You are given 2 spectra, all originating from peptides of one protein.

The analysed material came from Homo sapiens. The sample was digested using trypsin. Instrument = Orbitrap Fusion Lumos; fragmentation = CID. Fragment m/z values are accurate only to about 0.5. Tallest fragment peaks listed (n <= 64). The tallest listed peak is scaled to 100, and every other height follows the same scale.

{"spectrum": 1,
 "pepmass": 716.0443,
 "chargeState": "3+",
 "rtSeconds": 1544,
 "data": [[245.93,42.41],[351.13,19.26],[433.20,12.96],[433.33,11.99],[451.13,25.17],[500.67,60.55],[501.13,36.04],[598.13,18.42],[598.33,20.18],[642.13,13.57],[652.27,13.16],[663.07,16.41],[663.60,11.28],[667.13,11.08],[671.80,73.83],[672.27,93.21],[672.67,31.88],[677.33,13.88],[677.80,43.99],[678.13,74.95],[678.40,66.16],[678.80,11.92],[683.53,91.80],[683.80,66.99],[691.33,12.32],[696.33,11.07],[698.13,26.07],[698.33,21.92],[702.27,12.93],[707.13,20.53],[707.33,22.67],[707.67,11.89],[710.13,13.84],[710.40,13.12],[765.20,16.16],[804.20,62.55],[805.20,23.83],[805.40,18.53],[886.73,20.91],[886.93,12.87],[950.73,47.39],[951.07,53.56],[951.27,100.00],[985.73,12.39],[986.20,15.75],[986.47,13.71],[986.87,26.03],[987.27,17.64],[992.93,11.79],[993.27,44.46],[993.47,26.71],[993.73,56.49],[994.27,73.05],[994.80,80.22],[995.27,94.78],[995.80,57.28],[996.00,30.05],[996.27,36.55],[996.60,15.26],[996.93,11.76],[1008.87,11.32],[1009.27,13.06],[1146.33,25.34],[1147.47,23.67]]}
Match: [TMTpro]-QQQDQVDRNIK[Glutaryl]EAR [highly likely, 85%]; alternatively none of these [less likely, 15%]
What each peak is:
245.93	y2
433.20	b1
500.67	y7^2
652.27	b8^2 or b13-18^3
671.80	y10^2
710.13	parent-18^3
886.73	b11^2
951.27	b12^2
986.87	b13^2

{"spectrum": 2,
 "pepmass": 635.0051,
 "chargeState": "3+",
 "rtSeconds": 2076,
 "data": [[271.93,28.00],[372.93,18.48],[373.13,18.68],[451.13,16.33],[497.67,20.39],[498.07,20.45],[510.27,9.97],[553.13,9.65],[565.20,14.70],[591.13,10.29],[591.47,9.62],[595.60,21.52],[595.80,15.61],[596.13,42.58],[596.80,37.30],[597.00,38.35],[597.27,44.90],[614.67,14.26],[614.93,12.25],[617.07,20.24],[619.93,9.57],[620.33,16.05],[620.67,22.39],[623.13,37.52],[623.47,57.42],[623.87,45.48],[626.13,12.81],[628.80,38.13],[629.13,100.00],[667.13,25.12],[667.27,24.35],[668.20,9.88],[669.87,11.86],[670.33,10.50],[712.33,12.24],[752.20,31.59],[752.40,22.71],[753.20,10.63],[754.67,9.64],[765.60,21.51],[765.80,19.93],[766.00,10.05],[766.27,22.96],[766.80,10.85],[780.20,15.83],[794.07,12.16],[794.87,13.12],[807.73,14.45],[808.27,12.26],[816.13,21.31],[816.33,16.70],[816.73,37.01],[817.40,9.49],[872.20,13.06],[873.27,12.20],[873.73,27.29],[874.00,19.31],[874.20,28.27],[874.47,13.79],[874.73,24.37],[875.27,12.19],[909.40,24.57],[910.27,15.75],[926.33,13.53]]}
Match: [TMTpro]-TFNLEK[Glutaryl]QNHTPR [highly likely, 90%]
What each peak is:
271.93	y2
373.13	y3
497.67	y7^2
510.27	y4
553.13	b2
623.87	y5
629.13	parent-18^3
667.13	b3
752.20	y6
765.80	b9^2
780.20	b4
816.73	b10^2
909.40	b5
910.27	b5+i

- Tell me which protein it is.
  Non-POU domain-containing octamer-binding protein (NONO, Q15233).

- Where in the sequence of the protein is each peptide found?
  TFNLEKQNHTPR (6-17), QQQDQVDRNIKEAR (280-293).

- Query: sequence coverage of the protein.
  Coverage = 26/471 residues = 6%.